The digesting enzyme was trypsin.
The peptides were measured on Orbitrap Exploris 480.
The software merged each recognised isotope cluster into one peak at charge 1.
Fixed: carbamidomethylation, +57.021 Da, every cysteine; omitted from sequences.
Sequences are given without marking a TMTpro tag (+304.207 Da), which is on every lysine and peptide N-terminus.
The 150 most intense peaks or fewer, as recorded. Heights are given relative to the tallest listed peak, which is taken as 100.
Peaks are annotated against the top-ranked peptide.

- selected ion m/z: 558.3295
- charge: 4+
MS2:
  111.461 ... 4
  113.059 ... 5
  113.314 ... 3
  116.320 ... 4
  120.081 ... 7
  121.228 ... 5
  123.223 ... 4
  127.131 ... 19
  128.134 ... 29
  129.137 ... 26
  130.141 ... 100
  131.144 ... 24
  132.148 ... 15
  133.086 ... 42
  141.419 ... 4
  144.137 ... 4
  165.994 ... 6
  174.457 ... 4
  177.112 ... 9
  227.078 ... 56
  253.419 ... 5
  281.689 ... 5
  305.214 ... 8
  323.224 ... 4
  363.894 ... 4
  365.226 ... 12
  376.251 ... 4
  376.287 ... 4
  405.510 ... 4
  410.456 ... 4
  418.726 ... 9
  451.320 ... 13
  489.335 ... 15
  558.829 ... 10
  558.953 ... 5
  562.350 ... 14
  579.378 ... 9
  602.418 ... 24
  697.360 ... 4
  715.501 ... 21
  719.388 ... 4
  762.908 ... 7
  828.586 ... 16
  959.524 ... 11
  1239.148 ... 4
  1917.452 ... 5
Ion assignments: 451.32 [y(1)+ +K], 579.38 [y(2)+ +Q], 376.25 [b(1)+ +A], 489.34 [b(2)+ +L], 602.42 [b(3)+ +I], 715.50 [b(4)+ +I], 828.59 [b(5)+ +L], 562.35 [y(2)-NH3+], 120.08 [immonium F], 305.21 [intact tag], 127.13 [reporter ion], 128.13 [reporter ion], 129.14 [reporter ion], 130.14 [reporter ion], 131.14 [reporter ion], 132.15 [reporter ion]
Match: ALIILFM(+15.99)TDEALQK (prob. 99%)
PTMs: oxidation on M7; Calculated mass: 2229.2940 Da; Precursor error: -2.3 ppm; Matched intensity: 58%; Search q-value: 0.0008